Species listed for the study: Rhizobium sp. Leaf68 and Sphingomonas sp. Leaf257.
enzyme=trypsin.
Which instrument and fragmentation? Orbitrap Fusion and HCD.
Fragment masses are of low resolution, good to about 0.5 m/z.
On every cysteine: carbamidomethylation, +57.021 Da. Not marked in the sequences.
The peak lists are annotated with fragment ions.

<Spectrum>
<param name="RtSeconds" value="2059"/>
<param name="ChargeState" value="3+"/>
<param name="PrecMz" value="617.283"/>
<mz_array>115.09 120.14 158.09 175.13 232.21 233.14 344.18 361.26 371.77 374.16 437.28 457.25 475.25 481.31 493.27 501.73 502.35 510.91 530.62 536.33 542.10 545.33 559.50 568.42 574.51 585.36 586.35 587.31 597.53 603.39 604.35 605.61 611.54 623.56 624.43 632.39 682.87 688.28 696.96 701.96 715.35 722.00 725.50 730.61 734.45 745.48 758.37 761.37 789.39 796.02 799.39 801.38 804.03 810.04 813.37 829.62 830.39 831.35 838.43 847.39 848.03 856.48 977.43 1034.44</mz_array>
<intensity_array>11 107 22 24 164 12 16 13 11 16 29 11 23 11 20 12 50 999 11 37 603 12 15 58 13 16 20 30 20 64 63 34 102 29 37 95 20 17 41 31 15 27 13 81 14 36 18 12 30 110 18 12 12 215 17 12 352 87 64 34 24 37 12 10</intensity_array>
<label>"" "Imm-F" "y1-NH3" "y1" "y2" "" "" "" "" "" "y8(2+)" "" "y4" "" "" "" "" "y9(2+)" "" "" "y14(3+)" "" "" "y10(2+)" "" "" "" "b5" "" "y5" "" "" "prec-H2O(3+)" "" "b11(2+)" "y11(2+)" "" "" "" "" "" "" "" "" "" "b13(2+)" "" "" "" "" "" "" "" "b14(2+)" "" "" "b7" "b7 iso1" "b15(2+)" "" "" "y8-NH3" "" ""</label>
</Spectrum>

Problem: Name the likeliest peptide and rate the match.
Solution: {"[Gln->pyro-Glu]-QDFGRQDFGGRQNEGR": "99%"}

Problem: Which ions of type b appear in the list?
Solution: b5, b7, b11, b13, b14 and b15.

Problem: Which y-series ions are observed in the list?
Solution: y1, y2, y4, y5, y8, y9, y10, y11 and y14.

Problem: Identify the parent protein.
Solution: DUF2171 domain-containing protein (N4G62_07690, A0ABU5LPN5, Sphingomonas sanguinis), residues 87 to 102.

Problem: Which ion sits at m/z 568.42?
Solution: The ion y10(2+) accounts for m/z 568.42: the last 10 residues (DFGGRQNEGR), charge 2+.